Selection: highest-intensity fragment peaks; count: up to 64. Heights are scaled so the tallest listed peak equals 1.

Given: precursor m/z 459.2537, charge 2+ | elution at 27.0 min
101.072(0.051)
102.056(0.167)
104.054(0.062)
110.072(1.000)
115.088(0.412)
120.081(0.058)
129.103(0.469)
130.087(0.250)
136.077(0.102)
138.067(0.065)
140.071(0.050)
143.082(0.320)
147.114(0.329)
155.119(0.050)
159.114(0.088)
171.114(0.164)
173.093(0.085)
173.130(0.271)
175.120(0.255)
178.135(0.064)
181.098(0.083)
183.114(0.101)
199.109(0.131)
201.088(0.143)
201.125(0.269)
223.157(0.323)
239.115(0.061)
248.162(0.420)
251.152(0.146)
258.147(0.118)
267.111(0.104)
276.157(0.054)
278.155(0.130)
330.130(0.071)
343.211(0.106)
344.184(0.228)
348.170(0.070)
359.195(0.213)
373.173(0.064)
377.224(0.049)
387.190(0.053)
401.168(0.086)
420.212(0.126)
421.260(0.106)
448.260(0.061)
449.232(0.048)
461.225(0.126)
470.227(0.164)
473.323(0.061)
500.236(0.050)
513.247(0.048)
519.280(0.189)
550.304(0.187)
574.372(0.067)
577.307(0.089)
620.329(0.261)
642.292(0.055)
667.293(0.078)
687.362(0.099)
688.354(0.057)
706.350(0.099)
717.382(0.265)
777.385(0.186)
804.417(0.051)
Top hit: LSPTVGDTK [confident, 99%]
Mass error: +6.8 ppm; Share of listed intensity explained: 36%; Backbone bonds with an ion: 7 of 8; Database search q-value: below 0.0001; Source protein: Septation protein 7 (SEP7, Q59VX8); Residues: 69-77; Neutral mass: 916.493 Da; Order not shown by the fragments: G6-D7
Assigned peaks: {"129.103": "y1-H2O", "130.087": "y1-NH3", "147.114": "y1", "173.130": "a2", "183.114": "b2-H2O", "201.125": "b2", "248.162": "y2", "258.147": "int TVG", "359.195": "y7++", "373.173": "int TVGD", "420.212": "y4", "470.227": "int PTVGD", "519.280": "y5", "620.329": "y6", "717.382": "y7", "804.417": "y8"}
Further peaks fit a co-eluting peptide: AAAEEAVMK [z=2] - b2 143.082, y2 278.155, y3 377.224, y4 448.260, y5 577.307, y6 706.350, y7 777.385

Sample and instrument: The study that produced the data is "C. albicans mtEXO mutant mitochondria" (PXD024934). This sample is of Candida albicans origin. Recorded for this sample: material: isolated mitochondria; extract: FASP trypsin digest. Proteins were cut into peptides with trypsin. Acquisition details: instrument LTQ Orbitrap Elite, fragmentation HCD.